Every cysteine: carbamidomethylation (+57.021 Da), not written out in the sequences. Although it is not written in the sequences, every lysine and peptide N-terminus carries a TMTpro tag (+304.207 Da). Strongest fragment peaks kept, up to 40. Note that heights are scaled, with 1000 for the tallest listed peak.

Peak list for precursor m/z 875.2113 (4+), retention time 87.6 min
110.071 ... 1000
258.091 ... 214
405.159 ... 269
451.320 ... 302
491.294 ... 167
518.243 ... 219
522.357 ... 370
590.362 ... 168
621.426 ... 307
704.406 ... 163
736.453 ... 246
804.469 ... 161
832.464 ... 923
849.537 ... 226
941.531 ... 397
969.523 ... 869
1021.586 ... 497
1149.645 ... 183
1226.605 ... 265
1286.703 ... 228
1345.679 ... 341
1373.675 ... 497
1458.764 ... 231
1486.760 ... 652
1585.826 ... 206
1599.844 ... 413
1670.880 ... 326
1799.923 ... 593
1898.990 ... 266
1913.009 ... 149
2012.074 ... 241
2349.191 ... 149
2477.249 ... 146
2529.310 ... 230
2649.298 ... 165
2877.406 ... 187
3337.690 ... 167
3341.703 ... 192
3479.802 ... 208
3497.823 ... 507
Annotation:
* 110.071 = imm(H)
* 258.091 = internal-PC
* 405.159 = internal-PCF
* 451.320 = y1
* 491.294 = b1
* 518.243 = internal-PCFI
* 522.357 = y2
* 590.362 = b2
* 621.426 = y3
* 704.406 = b4
* 736.453 = y4
* 804.469 = a5
* 832.464 = b5
* 849.537 = y5
* 941.531 = a6
* 969.523 = b6
* 1021.586 = y7
* 1149.645 = y8
* 1226.605 = b8
* 1286.703 = y9
* 1345.679 = a9
* 1373.675 = b9
* 1458.764 = a10
* 1486.760 = b10
* 1585.826 = y12
* 1599.844 = b11
* 1670.880 = b12
* 1799.923 = b13
* 1898.990 = y15
* 1913.009 = b14
* 2012.074 = y16
* 2349.191 = b18
* 2477.249 = b19
* 2529.310 = y20
* 2649.298 = b21
* 2877.406 = b23
* 3497.823 = parent
Ranking:
1) WVGGQHPCFIIAEIGQNHQGDLDVAK 99%
Modified residues: only the fixed ones
Formula: C144[13C]14H243N39[15N]4O44S
Monoisotopic mass: 3496.8171 Da
Error: -0.3 ppm
Matched intensity: 96%
Backbone bonds with an ion: 20 of 25
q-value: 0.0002
Order not shown by the fragments: P7-C8, G15-N17, G20-D21

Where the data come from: Organism: Rattus norvegicus. Sample details: material: hippocampus; time: young adult (8 weeks old at start); tmt mix: ethanol gavage and water gavage rats; fraction: 7. Proteolysis was carried out with trypsin. These spectra were measured on Q Exactive HF.